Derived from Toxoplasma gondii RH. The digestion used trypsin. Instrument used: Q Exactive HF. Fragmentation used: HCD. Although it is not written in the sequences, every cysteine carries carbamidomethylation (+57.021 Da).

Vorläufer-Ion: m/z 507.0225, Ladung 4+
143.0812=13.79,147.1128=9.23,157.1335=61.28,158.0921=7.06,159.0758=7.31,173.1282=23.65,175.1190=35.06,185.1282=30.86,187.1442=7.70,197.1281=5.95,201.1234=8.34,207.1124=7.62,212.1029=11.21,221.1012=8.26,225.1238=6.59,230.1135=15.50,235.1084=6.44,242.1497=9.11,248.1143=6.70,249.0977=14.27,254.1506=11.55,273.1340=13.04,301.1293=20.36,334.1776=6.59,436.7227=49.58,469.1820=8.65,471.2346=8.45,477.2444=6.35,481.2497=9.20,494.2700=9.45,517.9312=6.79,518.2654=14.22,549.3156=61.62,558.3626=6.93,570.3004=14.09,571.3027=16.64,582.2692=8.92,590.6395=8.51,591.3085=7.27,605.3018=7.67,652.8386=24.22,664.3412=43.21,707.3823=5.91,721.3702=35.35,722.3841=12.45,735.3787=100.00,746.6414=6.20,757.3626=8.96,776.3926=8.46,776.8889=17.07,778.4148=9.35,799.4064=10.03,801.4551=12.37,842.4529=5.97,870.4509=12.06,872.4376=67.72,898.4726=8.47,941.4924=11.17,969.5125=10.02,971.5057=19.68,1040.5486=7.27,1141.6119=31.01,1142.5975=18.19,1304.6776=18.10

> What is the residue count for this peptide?
The peptide is 18 residues long.

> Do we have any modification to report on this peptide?
No, none to report.

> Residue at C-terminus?
Arginine, written R.

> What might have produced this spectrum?
LAASLQHYGLVHADFQVR
Posterior probability: 99%

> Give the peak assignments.
* 143.0812 = internal AA
* 157.1335 = a2+
* 158.0921 = y1-NH3+
* 159.0758 = internal AS
* 173.1282 = internal SL-CO
* 175.1190 = y1+
* 185.1282 = b2+
* 201.1234 = internal SL
* 212.1029 = internal AAS-H2O
* 230.1135 = internal AAS
* 242.1497 = internal LQ
* 273.1340 = internal HY-CO
* 301.1293 = internal HY
* 334.1776 = internal YGL
* 436.7227 = y7++
* 471.2346 = internal HYGL
* 481.2497 = y12+++
* 549.3156 = y4+
* 590.6395 = y15+++
* 652.8386 = y11++
* 664.3412 = y5+
* 721.3702 = y12++
* 735.3787 = y6+
* 776.3926 = y13-H2O++
* 776.8889 = y13-NH3++
* 872.4376 = y7+
* 941.4924 = b9+
* 971.5057 = y8+
* 1141.6119 = y10+
* 1304.6776 = y11+

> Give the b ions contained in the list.
b2 and b9.

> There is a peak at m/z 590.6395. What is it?
The signal at m/z 590.6395 corresponds to y15+++, namely the last 15 residues (SLQHYGLVHADFQVR), charge 3+.